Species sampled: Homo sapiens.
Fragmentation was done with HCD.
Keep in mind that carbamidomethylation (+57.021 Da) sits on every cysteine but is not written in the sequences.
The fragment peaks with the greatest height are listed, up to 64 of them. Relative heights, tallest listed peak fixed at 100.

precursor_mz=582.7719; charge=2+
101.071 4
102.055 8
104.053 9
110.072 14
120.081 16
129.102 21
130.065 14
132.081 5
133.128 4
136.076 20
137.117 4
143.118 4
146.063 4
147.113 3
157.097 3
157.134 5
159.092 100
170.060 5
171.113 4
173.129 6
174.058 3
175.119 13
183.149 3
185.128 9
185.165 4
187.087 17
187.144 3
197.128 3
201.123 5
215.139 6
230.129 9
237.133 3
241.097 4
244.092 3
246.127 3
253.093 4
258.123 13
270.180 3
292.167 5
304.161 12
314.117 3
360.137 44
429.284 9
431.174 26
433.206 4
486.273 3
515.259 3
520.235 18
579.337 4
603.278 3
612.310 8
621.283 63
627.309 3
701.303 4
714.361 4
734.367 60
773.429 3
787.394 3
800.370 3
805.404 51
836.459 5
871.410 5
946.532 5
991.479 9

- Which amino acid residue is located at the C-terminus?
  Arginine, R.

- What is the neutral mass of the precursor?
  By the relation M = (m/z − 1.00728) × 2, M is 1163.529 Da.

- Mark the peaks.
  - 102.055: immonium E
- 104.053: immonium M
- 146.063: a1
- 157.134: internal-AI-28
- 159.092: immonium W
- 174.058: b1
- 175.119: y1
- 185.128: internal-AI
- 187.144: internal-IT-28
- 197.128: internal-IT-18
- 215.139: internal-IT
- 230.129: internal-WA-28
- 258.123: internal-WA
- 304.161: y2
- 360.137: b2
- 431.174: b3
- 433.206: y3
- 520.235: y4
- 603.278: y5-18
- 621.283: y5
- 734.367: y6
- 787.394: y7-18
- 805.404: y7
- 991.479: y8

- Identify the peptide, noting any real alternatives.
  (+42.01)-MWAITSEER
Posterior probability: 99%

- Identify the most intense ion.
  The peak at m/z 159.092 is the ion immonium W, which here means the immonium ion of tryptophan.

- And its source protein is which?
  Intersectin-2 (ITSN2, Q9NZM3), residues 15 to 23.